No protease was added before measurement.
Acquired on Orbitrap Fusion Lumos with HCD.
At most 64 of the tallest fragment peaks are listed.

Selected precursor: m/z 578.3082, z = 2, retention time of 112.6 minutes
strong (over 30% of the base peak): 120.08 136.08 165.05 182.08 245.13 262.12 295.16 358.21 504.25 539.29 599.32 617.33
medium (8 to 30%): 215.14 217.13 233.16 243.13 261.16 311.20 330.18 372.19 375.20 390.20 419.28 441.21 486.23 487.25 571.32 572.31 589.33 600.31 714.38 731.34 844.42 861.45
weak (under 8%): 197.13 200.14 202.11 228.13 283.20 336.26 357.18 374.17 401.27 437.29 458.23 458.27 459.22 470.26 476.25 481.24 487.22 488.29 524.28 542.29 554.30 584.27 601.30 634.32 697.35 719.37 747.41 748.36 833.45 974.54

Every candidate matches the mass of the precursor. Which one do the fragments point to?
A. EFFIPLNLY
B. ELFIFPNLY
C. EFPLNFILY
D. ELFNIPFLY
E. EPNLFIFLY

D, i.e. ELFNIPFLY. Totals of matched b and y ions: 6 for A, 7 for B, 8 for C, 10 for D and 6 for E.

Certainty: confident, 99%
Peak assignments:
y1: 182.08
internal PF: 245.13
b5: 617.33
immonium Y: 136.08
b5-18: 599.32
b4: 504.25
y2: 295.16
internal FN: 262.12
internal IPF: 358.21
y4: 539.29
immonium F: 120.08
internal PF-28: 217.13
b7: 861.45
b4-18: 486.23
a5: 589.33
b2: 243.13
internal LFN: 375.20
a2: 215.14
b6: 714.38
b5-17: 600.31
internal LF: 261.16
b7-17: 844.42
b3-18: 372.19
b3: 390.20
internal LF-28: 233.16
b8: 974.54
b4-17: 487.22
a7: 833.45
a4: 476.25
internal NI-28: 200.14
b6-17: 697.35
internal NI: 228.13
internal LFNI: 488.29